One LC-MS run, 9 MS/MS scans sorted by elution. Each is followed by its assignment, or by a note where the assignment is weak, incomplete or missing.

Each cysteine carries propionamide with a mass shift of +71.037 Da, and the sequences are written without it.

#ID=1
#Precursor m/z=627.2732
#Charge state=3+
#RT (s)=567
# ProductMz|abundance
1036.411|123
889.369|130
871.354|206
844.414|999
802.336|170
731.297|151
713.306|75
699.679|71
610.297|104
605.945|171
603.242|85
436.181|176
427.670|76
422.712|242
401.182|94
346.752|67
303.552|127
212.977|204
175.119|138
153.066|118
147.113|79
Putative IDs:
1. ERN(deam)SDQASM(ox)PDNTAAQK, probability 85%
2. none of these, probability 15%
Explained intensity: 73%
Protein's organism: Bos taurus
Ion assignments: y8+ (844.414), y8++ (422.712), b8-H2O+ (871.354), b8-H2O++ (436.181), precursor-CH4SO+++ (605.945), b7+ (802.336), b6+ (731.297), b8+ (889.369), b9+ (1036.411), b3+ (401.182), b5+ (603.242), y1+ (147.113)

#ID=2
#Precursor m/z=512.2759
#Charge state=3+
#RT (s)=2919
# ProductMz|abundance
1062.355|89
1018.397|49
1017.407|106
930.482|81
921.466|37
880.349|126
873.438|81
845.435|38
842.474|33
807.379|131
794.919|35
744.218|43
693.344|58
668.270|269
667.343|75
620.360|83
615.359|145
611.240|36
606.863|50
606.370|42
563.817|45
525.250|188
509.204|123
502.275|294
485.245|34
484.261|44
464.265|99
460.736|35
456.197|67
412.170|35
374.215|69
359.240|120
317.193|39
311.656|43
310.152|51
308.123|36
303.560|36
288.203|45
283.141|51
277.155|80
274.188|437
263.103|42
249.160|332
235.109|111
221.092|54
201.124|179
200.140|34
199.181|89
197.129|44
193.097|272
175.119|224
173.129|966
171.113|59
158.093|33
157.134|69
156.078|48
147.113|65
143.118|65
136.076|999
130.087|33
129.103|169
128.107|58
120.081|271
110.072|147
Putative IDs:
1. HE(me)MLPANLIQAQR, probability 85%
2. none of these, probability 15%
Explained intensity: 19%
Ion assignments: y4+ (502.275), y1+ (175.119), b4+ (525.250), imm. H (110.072), y5+ (615.359), b7+ (807.379), y3+ (374.215), b6+ (693.344), y4-H2O+ (484.261), b5++ (311.656), b8++ (460.736), b3+ (412.170), y4-NH3+ (485.245), y7+ (842.474), y1-NH3+ (158.093)

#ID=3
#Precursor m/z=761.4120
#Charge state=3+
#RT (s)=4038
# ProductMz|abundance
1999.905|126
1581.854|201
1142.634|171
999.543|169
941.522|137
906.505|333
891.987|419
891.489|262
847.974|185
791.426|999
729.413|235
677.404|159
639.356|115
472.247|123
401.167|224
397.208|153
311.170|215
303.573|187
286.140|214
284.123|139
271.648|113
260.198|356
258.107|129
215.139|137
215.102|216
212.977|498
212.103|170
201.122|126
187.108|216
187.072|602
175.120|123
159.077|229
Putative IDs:
1. GEVDVSLPNVEGDLKGPSLDIK at M+1, probability 90%
Explained intensity: 66%
Protein's organism: Bos taurus
Ion assignments: y15++ (791.426), b2+ (187.072), y17++ M+1 (891.987), y2+ (260.198), y17++ (891.489), y7+ (729.413), a2+ (159.077), b4+ (401.167), VS internal (187.108), VD internal (215.102), PNV internal (311.170), b3+ (286.140), y15+ (1581.854), y16++ (847.974), y11+ (1142.634), PN internal (212.103), SL internal (201.122)

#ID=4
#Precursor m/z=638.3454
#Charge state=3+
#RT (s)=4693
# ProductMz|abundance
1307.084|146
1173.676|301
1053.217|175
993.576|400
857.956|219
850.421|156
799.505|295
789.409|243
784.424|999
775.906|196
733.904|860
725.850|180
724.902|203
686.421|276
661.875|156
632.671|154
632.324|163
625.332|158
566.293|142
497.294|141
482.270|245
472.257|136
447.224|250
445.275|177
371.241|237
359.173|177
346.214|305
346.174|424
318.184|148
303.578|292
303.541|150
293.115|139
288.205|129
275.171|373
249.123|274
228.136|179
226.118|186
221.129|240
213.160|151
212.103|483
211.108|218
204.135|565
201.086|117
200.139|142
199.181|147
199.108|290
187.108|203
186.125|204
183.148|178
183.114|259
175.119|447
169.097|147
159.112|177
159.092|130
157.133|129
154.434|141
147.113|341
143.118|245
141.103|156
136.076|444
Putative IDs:
1. (fo)-VAFTGSTEVGHLIQVAAGK, probability 90%
Explained intensity: 47%
Protein's organism: Bos taurus
Ion assignments: y15++ (733.904), y2+ (204.135), b3+ (346.174), y10+ (993.576), y3+ (275.171), y1+ (147.113), y4+ (346.214), y8+ (799.505), b2+ (199.108), y7+ (686.421), FT internal (249.123), b4+ (447.224), FT-CO internal (221.129), y17++ (857.956), y2-H2O+ (186.125), y15-H2O++ (724.902), y2-NH3+ (187.108), b15-NH3++ (775.906), QV internal (228.136), y5+ (445.275), y13++ (661.875), precursor-NH3+++ (632.671), a3+ (318.184), QV-CO internal (200.139), y10++ (497.294)

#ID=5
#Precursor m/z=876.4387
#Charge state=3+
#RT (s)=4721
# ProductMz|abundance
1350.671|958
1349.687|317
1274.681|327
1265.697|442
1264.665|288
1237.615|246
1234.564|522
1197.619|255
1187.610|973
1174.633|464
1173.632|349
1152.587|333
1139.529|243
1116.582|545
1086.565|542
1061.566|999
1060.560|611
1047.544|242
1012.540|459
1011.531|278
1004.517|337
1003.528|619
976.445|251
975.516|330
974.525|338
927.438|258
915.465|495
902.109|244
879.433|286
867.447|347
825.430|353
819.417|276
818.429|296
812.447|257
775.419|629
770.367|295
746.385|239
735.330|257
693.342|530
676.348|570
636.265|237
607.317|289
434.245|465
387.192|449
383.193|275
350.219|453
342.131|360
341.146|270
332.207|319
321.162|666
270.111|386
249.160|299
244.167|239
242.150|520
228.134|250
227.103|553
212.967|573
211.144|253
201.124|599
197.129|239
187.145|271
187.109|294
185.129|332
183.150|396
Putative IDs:
1. HVIPMDPNTNDLFSAVGDGIVLCK at M+1, probability 90%
Explained intensity: 14%
Protein's organism: Bos taurus
Ion assignments: y2+ (321.162), b6+ (693.342), b11+ (1234.564), y3+ (434.245), b3+ (350.219), y9+ (974.525), b3-H2O+ (332.207), y7+ (818.429)

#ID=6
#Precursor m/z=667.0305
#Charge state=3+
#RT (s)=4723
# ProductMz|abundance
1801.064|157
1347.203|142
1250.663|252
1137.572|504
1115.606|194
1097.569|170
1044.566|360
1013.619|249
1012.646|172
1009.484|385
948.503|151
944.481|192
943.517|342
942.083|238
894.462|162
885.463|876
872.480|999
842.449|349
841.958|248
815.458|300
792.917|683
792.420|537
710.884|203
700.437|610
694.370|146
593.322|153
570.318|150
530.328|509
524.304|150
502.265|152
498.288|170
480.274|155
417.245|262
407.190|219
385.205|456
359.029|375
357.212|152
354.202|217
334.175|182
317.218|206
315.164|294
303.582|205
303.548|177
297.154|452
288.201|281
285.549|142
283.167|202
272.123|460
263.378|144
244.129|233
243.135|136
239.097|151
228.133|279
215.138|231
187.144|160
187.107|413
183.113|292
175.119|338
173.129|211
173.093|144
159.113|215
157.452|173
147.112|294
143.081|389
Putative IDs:
1. AGVSVYGIIKDAEDVYGLK at M+2, probability 99%
Explained intensity: 37%
Protein's organism: Bos taurus
Ion assignments: y16++ (885.463), y14++ M+1 (792.917), y14++ (792.420), y10+ (1137.572), b4-H2O+ (297.154), y9+ (1009.484), y1+ (147.112), b4+ (315.164), b3+ (228.133), y11+ (1250.663), y15++ (841.958), GVS internal (244.129), SVYG internal (407.190), y3++ (159.113), y3+ (317.218), y13++ (710.884), YGI internal (334.175), y8+ (894.462), y4+ (480.274), IKD internal (357.212), y6+ (694.370)
Likely interfering peptide: AAELIANSLATAGDGLIELR (3+, m/z 666.70): b2+ (143.081), y1+ (175.119), b3+ (272.123), y2+ (288.201), b4+ (385.205), y3+ (417.245), b5+ (498.288), y4+ (530.328), y6+ (700.437), y7+ (815.458), y8+ (872.480), y9+ (943.517), y10+ (1044.566), y11+ (1115.606)

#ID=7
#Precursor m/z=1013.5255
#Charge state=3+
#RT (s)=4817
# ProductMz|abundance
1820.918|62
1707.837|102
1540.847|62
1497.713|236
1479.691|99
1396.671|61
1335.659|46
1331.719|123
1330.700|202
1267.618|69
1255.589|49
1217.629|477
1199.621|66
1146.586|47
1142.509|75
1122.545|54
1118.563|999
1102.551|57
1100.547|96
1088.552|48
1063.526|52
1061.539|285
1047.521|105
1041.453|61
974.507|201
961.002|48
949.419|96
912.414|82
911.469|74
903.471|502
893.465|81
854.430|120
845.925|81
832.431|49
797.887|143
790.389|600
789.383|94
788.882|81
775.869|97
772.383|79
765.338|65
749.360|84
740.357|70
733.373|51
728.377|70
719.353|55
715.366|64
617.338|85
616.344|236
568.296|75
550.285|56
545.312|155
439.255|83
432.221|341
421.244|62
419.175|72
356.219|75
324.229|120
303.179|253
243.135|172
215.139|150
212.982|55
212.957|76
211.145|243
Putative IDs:
1. ELLTEFGYKGEETPIIVGSALCALEQR at M+1, probability 99%
Explained intensity: 79%
Protein's organism: Bos taurus
Ion assignments: y10+ (1118.563), b7+ (790.389), y7+ (903.471), y11+ (1217.629), y3+ (432.221), y9+ (1061.539), y2+ (303.179), PI internal (211.145), y5+ (616.344), b13+ (1497.713), y12+ (1330.700), y8+ (974.507), b2+ (243.135), y4+ (545.312), a2+ (215.139), b14++ (797.887), b15++ (854.430), PII internal (324.229), b15+ (1707.837), b13-H2O+ (1479.691), y10-H2O+ (1100.547), b14-NH3++ (789.383), b13++ (749.360), b4-H2O+ (439.255), b14-H2O++ (788.882), b15-NH3++ (845.925), b7-H2O+ (772.383), b5-H2O+ (568.296), b3+ (356.219), b13-H2O++ (740.357), b11+ (1267.618), y11-H2O+ (1199.621), b6-H2O+ (715.366), b16+ (1820.918), y14+ (1540.847), b12+ (1396.671), b6+ (733.373)

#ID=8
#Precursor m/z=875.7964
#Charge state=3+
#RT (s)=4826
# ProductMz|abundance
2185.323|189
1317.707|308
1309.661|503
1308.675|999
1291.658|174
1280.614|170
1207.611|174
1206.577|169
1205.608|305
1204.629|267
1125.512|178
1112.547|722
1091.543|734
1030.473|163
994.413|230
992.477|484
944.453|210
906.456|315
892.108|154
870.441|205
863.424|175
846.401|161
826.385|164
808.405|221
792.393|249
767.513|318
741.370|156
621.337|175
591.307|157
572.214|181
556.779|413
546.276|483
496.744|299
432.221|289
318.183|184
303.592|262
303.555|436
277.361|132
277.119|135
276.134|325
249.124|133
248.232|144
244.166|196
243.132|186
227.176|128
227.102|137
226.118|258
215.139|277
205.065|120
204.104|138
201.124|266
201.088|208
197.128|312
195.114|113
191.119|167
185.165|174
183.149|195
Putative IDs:
1. HIADLAGNAEVILPVPAFNVINGGSH, probability 90%
Explained intensity: 46%
Protein's organism: Bos taurus
Ion assignments: y13+ (1308.675), b11+ (1091.543), y11+ (1112.547), b10+ (992.477), b11++ (546.276), y11++ (556.779), PV internal (197.128), b13+ (1317.707), b10++ (496.744), b9++ (432.221), b12+ (1204.629), b8+ (792.393), y9+ (944.453), AE internal (201.088), b9+ (863.424), b6+ (621.337), y13-NH3+ (1291.658), b9-NH3+ (846.401), IL internal (227.176)

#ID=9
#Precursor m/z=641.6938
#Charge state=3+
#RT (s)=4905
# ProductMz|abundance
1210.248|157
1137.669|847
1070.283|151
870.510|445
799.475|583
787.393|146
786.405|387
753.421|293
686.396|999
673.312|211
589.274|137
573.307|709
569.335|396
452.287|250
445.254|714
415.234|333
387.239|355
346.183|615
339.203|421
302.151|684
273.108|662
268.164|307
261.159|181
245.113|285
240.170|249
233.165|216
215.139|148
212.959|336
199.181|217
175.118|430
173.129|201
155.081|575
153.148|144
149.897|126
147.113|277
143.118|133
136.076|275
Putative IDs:
1. E(me)EVPGFIPGLAILQVGNR, probability 45%
2. EE(me)VPGFIPGLAILQVGNR, probability 45%
Protein's organism: Bos taurus
Ion assignments for the first candidate: y6+ (686.396), y11+ (1137.669), y4+ (445.254), y5+ (573.307), PGF internal (302.151), b2+ (273.108), y3+ (346.183), y7+ (799.475), PG internal (155.081), y8+ (870.510), y1+ (175.118), PGLA internal (339.203), y11++ (569.335), b7+ (786.405), PGFI internal (415.234), IPG internal (268.164), a2+ (245.113), PGLAI internal (452.287), FI-CO internal (233.165), b6+ (673.312), FI internal (261.159)

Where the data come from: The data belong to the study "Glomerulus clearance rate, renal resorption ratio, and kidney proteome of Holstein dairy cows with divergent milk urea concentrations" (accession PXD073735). The sample was sourced from Bos taurus. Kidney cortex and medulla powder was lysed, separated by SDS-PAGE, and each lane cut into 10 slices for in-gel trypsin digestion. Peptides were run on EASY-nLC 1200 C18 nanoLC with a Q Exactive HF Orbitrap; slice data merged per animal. Recorded for this sample: strain: German Holstein; material: kidney cortex and medulla; medium: total mixed ration, 15% crude protein. The peptides come from proteins digested with trypsin. The mass spectrometer used for acquisition was Q Exactive HF.